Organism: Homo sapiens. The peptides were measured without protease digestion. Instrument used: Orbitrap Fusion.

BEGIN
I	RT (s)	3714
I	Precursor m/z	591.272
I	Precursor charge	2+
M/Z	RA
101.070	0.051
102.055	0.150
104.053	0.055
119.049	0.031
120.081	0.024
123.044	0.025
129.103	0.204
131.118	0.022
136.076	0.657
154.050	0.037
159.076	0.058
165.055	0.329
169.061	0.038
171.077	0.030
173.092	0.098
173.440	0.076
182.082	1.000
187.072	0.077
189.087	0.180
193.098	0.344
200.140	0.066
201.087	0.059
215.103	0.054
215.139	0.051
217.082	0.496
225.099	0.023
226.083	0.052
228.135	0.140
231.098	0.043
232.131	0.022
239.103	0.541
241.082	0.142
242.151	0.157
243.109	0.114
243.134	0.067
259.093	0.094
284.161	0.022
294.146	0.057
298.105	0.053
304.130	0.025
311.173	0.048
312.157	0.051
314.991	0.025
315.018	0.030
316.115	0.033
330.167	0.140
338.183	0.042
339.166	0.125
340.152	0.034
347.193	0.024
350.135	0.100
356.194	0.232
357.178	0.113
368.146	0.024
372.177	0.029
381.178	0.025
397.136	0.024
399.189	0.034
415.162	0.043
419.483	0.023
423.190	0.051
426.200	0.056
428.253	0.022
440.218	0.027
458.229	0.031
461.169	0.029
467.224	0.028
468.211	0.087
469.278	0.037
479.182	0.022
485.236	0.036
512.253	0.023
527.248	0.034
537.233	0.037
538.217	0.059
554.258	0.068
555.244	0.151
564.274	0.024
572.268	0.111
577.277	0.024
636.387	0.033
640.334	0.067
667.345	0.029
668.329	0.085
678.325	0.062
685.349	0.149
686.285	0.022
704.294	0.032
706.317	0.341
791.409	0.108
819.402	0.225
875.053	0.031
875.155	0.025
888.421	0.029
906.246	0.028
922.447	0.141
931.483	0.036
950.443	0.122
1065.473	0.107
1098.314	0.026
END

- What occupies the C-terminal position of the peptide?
  That is tyrosine (Y).

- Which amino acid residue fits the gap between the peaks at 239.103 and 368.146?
  That is a gap of 129.043, so it matches glutamate (E) (residue mass 129.043).

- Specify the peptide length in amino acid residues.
  10 residues in total.

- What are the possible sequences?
  SEIQNLEEGY [near certain]

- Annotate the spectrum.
  y1 = 182.08 | y2 = 239.10 | y3 = 368.15 | b2 = 217.08 | b3 = 330.17 | b4 = 458.23 | b5 = 572.27 | b6 = 685.35 | y3-H2O = 350.14 | y4-H2O = 479.18 | b3-H2O = 312.16 | b4-H2O = 440.22 | b5-H2O = 554.26 | b5-NH3 = 555.24 | b6-H2O = 667.35 | b6-NH3 = 668.33 | a2 = 189.09 | internal EG-CO = 159.08 | internal EG-H2O = 169.06 | internal EG = 187.07 | internal NL-CO = 200.14 | internal EI-CO = 215.14 | internal NL = 228.14 | internal EE-CO = 231.10 | internal EE-H2O = 241.08 | internal IQ = 242.15 | internal QN = 243.11 | internal EI = 243.13 | internal EE = 259.09 | internal EEG-H2O = 298.11 | internal EEG = 316.12 | internal NLE-H2O = 339.17 | internal IQN = 356.19 | internal NLE = 357.18 | internal LEE = 372.18 | internal IQNL = 469.28 | internal EIQN = 485.24 | Imm-Q = 101.07 | Imm-E = 102.06 | Imm-Y = 136.08

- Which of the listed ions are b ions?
  b2, b3, b4, b5 and b6.

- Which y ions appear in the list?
  y1, y2 and y3.

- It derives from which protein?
  Zinc finger and BTB domain-containing protein 6 (ZBTB6, Q15916), residues 288 to 297.

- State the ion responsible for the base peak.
  m/z 182.082 is y1: the last residue (Y), charge 1+.